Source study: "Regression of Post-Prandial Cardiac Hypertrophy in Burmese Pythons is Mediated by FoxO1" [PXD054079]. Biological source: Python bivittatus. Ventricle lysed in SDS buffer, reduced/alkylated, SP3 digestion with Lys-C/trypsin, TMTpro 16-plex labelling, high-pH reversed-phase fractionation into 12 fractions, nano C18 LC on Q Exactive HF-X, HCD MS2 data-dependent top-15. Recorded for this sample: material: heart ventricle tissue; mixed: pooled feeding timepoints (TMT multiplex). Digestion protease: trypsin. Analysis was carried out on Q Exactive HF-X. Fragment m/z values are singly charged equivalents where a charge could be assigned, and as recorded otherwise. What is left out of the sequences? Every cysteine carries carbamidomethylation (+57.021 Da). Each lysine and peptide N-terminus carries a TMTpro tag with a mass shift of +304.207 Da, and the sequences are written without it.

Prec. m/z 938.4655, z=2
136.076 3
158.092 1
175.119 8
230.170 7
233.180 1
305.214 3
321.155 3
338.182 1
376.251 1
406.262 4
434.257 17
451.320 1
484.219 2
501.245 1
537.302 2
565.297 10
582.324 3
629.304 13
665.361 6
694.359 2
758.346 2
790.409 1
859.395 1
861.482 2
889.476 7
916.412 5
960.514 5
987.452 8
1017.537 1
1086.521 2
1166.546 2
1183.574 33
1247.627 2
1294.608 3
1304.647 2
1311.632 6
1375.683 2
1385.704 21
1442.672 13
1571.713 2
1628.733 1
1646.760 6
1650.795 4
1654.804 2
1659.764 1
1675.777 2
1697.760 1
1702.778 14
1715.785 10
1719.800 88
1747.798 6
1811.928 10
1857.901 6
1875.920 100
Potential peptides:
1. EMQPVAGTEGAYYR: 99%
PTMs: only the fixed ones; Formula: C76[13C]7H127N19[15N]2O26S; Theoretical neutral mass: 1874.9157 Da; Share of listed intensity explained: 59%; Backbone bonds with an ion: 13 of 13; From protein: LIM and cysteine-rich domains protein 1 (LMCD1, A0A9F2W8G5); Location: 135-148; Measured neutral mass: 1874.916 Da
What each peak is:
| m/z | ion |
|---|---|
| 1875.920 | p |
| 1183.574 | y11 |
| 434.257 | b1 |
| 629.304 | y5 |
| 1442.672 | y13 |
| 565.297 | b2 |
| 175.119 | y1 |
| 987.452 | y9 |
| 889.476 | b5 |
| 665.361 | a3 |
| 1311.632 | y12 |
| 916.412 | y8 |
| 960.514 | b6 |
| 406.262 | a1 |
| 1294.608 | y12-NH3 |
| 305.214 | tag ion |
| 321.155 | y2-NH3 |
| 136.076 | imm(Y) |
| 537.302 | a2 |
| 1086.521 | y10 |
| 484.219 | y3-NH3 |
| 1375.683 | b11 |
| 861.482 | a5 |
| 1247.627 | b9 |
| 1304.647 | b10 |
| 758.346 | y6 |
| 1166.546 | y11-NH3 |
| 790.409 | b4 |
| 158.092 | y1-NH3 |
| 859.395 | y7 |
| 338.182 | y2 |
| 1017.537 | b7 |
| 501.245 | y3 |